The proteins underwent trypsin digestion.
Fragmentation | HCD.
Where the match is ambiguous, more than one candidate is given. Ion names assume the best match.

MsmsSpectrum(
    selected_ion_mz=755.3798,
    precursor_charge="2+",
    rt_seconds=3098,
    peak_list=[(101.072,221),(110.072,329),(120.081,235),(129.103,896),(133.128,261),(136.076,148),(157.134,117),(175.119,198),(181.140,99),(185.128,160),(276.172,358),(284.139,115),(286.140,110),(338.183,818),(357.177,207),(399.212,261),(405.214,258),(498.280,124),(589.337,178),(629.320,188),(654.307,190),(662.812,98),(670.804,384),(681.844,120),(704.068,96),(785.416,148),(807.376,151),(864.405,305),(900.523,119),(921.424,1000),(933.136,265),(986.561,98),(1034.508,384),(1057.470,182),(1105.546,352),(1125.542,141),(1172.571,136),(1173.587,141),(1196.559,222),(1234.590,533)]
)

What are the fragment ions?
y_8 921.42; y_2 338.18; y_11 1234.59; y_9 1034.51; b_2 276.17; y_10 1105.55; y_7 864.41; b_3 405.21; imm F 120.08; y_1 175.12; b_5 589.34; internal-AL 185.13; y_6 807.38; imm Y 136.08; b_11 1172.57; y_12^2 681.84; internal-AL-CO 157.13

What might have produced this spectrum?
FKEALGGPAWDYR
Match probability: 99%

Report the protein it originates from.
Inositol 1,4,5-trisphosphate-gated calcium channel ITPR2 (ITPR2, Q14571), residues 1588 to 1600.

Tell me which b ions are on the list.
b2, b3, b5 and b11.

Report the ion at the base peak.
m/z 921.424 is y_8: the last 8 residues (GGPAWDYR), charge 1+.